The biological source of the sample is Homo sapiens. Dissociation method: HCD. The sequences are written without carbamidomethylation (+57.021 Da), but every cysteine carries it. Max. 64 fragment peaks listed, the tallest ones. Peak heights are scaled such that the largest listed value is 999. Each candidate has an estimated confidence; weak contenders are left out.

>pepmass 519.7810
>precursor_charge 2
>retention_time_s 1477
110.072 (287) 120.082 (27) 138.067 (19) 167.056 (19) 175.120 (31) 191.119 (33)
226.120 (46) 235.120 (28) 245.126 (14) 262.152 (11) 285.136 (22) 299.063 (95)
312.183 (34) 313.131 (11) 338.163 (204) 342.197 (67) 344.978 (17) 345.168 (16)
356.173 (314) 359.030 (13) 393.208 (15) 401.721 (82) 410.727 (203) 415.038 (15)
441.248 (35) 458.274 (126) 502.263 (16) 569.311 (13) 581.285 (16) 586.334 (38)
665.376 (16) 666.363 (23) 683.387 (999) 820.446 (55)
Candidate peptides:
1. AFHPQPVSR, 99%
Theoretical neutral mass: 1037.5407 Da
Share of listed intensity explained: 91%
Bonds covered: 6 of 8
Protein match: Leucine-rich repeats and immunoglobulin-like domains protein 1 (LRIG1, Q96JA1)
Observed mass: 1037.547 Da
Matched peaks:
110.072: Imm-H
120.082: Imm-F
175.120: y1
191.119: a2
226.120: int(PQ)
235.120: int(HP)
245.126: y2-NH3
262.152: y2
285.136: int(FH)
338.163: b3-H2O
342.197: y6++
356.173: b3
401.721: y7-H2O++
410.727: y7++
441.248: y4-NH3
458.274: y4
569.311: y5-NH3
581.285: b5
586.334: y5
665.376: y6-H2O
666.363: y6-NH3
683.387: y6
820.446: y7